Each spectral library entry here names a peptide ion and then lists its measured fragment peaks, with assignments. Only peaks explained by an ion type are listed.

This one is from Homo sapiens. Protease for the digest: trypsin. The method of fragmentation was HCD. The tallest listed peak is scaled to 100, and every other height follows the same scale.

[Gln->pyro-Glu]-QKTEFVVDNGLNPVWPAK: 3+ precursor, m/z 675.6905
m=120.0814;h=20 Imm-F
m=129.1025;h=23 y1-H2O
m=130.0869;h=12 y1-NH3
m=147.1130;h=24 y1
m=159.0921;h=67 Imm-W
m=169.1337;h=19 internal-PV-CO
m=171.1495;h=55 internal-VV-CO
m=197.1283;h=14 internal-PV
m=199.1446;h=43 internal-VV
m=230.0781;h=11 internal-DN
m=240.1350;h=24 b2
m=287.0996;h=13 internal-DNG
m=311.1719;h=20 internal-NPV
m=315.2033;h=100 y3
m=378.1660;h=6 internal-TEF
m=386.1669;h=6 internal-VDNG
m=470.2288;h=12 b4
m=501.2831;h=37 y4
m=600.3529;h=11 y5
m=617.2910;h=14 b5
m=688.3682;h=11 a6
m=697.4055;h=75 y6
m=716.3674;h=25 b6
m=811.4433;h=46 y7
m=815.4307;h=23 b7
m=1101.5276;h=11 b10
m=1102.5364;h=12 b10+i
Probability correct: 0.99

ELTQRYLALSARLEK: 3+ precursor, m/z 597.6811
m=129.1042;h=15 y1-H2O
m=136.0779;h=45 Imm-Y
m=147.1149;h=15 y1
m=215.1414;h=60 a2
m=591.6832;h=23 precursor-H2O³⁺
m=592.0151;h=46 precursor-NH3³⁺
m=610.3384;h=15 b5-H2O
m=616.3813;h=16 y5
m=660.4053;h=12 y11²⁺
m=703.4291;h=75 y6
m=724.4370;h=41 y12²⁺
m=766.4389;h=13 y13-NH3²⁺
m=773.4088;h=17 b6-H2O
m=774.9588;h=95 y13²⁺
m=775.4600;h=100 y13²⁺+i
m=791.4197;h=13 b6
m=816.4982;h=51 y7
m=822.9677;h=19 b14²⁺
m=887.5400;h=50 y8
m=904.5049;h=13 b7
m=957.5247;h=22 b8-H2O
m=975.5404;h=20 b8
Probability correct: 0.99